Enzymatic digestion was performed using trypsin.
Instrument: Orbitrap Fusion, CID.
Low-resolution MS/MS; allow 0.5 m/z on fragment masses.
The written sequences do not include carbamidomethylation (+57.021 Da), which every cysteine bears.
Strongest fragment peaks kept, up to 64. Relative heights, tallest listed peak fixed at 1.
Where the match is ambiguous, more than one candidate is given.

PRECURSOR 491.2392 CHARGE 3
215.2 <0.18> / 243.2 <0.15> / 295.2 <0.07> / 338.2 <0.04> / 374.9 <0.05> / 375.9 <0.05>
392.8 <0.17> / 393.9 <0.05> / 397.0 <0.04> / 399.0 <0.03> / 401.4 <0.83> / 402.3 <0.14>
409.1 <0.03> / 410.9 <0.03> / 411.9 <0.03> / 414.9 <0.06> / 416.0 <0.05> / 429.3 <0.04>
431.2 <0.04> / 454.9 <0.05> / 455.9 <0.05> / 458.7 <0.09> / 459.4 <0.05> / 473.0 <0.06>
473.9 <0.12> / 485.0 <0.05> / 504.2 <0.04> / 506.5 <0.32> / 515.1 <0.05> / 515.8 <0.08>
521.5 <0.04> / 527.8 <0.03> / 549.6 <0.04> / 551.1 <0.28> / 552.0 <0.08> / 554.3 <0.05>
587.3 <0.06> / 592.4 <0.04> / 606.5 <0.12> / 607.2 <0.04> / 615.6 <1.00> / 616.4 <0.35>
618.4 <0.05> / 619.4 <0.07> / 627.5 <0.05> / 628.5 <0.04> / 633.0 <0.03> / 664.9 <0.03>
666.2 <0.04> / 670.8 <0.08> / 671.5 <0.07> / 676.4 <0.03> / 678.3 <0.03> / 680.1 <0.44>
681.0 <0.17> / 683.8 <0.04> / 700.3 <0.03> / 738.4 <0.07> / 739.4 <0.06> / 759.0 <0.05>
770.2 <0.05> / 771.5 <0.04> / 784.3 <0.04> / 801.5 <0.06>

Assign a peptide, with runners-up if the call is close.
1. LEEALDPDEERR (prob. 99%)

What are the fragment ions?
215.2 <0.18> a2+ / 243.2 <0.15> b2+ / 295.2 <0.07> unknown / 338.2 <0.04> unknown / 374.9 <0.05> unknown / 375.9 <0.05> unknown
392.8 <0.17> unknown / 393.9 <0.05> unknown / 397.0 <0.04> unknown / 399.0 <0.03> unknown / 401.4 <0.83> y6++ / 402.3 <0.14> unknown
409.1 <0.03> unknown / 410.9 <0.03> unknown / 411.9 <0.03> unknown / 414.9 <0.06> unknown / 416.0 <0.05> unknown / 429.3 <0.04> unknown
431.2 <0.04> unknown / 454.9 <0.05> unknown / 455.9 <0.05> unknown / 458.7 <0.09> y7++ / 459.4 <0.05> unknown / 473.0 <0.06> unknown
473.9 <0.12> unknown / 485.0 <0.05> unknown / 504.2 <0.04> unknown / 506.5 <0.32> y8-H2O++ or b9++ / 515.1 <0.05> unknown / 515.8 <0.08> unknown
521.5 <0.04> unknown / 527.8 <0.03> unknown / 549.6 <0.04> unknown / 551.1 <0.28> y9++ / 552.0 <0.08> unknown / 554.3 <0.05> unknown
587.3 <0.06> unknown / 592.4 <0.04> unknown / 606.5 <0.12> y10-H2O++ / 607.2 <0.04> unknown / 615.6 <1.00> y10++ / 616.4 <0.35> unknown
618.4 <0.05> unknown / 619.4 <0.07> unknown / 627.5 <0.05> unknown / 628.5 <0.04> unknown / 633.0 <0.03> unknown / 664.9 <0.03> unknown
666.2 <0.04> unknown / 670.8 <0.08> unknown / 671.5 <0.07> unknown / 676.4 <0.03> unknown / 678.3 <0.03> unknown / 680.1 <0.44> y11++
681.0 <0.17> unknown / 683.8 <0.04> unknown / 700.3 <0.03> unknown / 738.4 <0.07> unknown / 739.4 <0.06> unknown / 759.0 <0.05> unknown
770.2 <0.05> unknown / 771.5 <0.04> unknown / 784.3 <0.04> unknown / 801.5 <0.06> y6+

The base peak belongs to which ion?
The signal at m/z 615.6 is annotated y10++: the last 10 residues (EALDPDEERR), charge 2+.

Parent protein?
Protein moonraker (KIAA0753, Q2KHM9), residues 242 to 253.

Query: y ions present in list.
y6, y7, y9, y10 and y11.

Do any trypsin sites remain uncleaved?
1, on the C-terminal side of R11.